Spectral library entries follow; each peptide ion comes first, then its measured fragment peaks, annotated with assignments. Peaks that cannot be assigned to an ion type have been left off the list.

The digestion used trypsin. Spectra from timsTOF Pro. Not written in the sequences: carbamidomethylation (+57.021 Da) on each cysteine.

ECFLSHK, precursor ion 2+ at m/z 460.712
(284.172 20) [y2] (290.074 9) [b2]
(353.187 10) [y3-H2O] (371.199 73) [y3]
(419.133 11) [b3-H2O] (421.185 16) [int(CFL)]
(437.153 12) [b3] (466.268 21) [y4-H2O]
(484.283 97) [y4] (508.216 15) [int(CFLS)]
(613.340 17) [y5-H2O] (614.329 10) [y5-NH3]
(631.344 100) [y5] (791.372 44) [y6]
Certainty: 99%

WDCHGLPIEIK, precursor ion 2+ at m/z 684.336
(389.230 24) [y3] (433.688 48) [b7++]
(533.789 35) [y9++] (554.743 21) [b9++]
(582.794 18) [y10-NH3++] (591.301 21) [y10++]
(599.190 47) [b4] (599.373 49) [y5]
(675.323 36) [parent-H2O++] (675.827 42) [parent-NH3++]
(712.450 22) [y6] (769.303 100) [b6]
(769.469 50) [y7] (906.523 31) [y8]
Certainty: 99%

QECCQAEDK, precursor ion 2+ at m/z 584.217
(262.134 25) [y2] (391.177 26) [y3]
(401.106 26) [b3-NH3] (455.669 26) [y7++]
(462.213 30) [y4] (573.250 37) [y5-NH3]
(575.213 76) [parent-H2O++] (575.714 100) [parent-NH3++]
(578.165 16) [b4] (689.209 26) [b5-NH3]
(750.306 79) [y6] (759.251 32) [b6-H2O]
(760.226 24) [b6-NH3] (888.289 26) [b7-H2O]
(893.302 38) [y7-NH3] (910.327 60) [y7]
(1039.372 22) [y8]
Certainty: 99%

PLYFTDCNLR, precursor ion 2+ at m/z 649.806
(374.201 40) [b3] (521.270 5) [b4]
(535.733 7) [y8-H2O++] (562.275 31) [y4]
(641.302 7) [parent-NH3++] (677.300 52) [y5]
(737.341 6) [b6] (760.330 10) [y6-H2O]
(778.345 76) [y6] (907.397 6) [y7-H2O]
(908.375 4) [y7-NH3] (925.409 100) [y7]
(1071.455 7) [y8-NH3] (1088.470 78) [y8]
(1201.545 9) [y9]
Certainty: 99%